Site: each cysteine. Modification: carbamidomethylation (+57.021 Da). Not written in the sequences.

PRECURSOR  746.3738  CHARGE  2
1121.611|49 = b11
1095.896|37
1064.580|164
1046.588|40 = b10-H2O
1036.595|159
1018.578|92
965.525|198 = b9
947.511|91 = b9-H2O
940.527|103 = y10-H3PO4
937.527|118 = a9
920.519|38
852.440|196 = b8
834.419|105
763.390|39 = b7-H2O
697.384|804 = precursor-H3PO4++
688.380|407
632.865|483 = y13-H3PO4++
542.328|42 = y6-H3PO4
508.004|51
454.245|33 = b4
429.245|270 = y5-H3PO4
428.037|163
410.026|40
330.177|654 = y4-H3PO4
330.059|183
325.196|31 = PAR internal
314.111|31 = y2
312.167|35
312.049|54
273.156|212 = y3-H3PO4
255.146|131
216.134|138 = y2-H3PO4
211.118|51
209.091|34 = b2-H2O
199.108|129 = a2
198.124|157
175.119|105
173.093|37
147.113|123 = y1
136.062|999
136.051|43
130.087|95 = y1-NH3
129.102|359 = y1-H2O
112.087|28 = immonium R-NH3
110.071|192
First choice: EPARPMVAIVGGS[Phospho]K
Probability correct: 99%
PTMs: phosphorylation on S13
Calculated monoisotopic mass: 1490.7317 Da
Precursor mass error: +0.9 ppm
Bonds covered: 6 of 13
Order not fixed by the main ion series: E1-R4, P5-A8, V10-G11

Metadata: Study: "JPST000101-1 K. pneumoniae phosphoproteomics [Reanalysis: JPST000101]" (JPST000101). Sample source (organism): Klebsiella pneumoniae. Recorded for this sample: extract: phosphopeptide enrichment. The sample was digested using trypsin. Instrument used: TripleTOF 5600.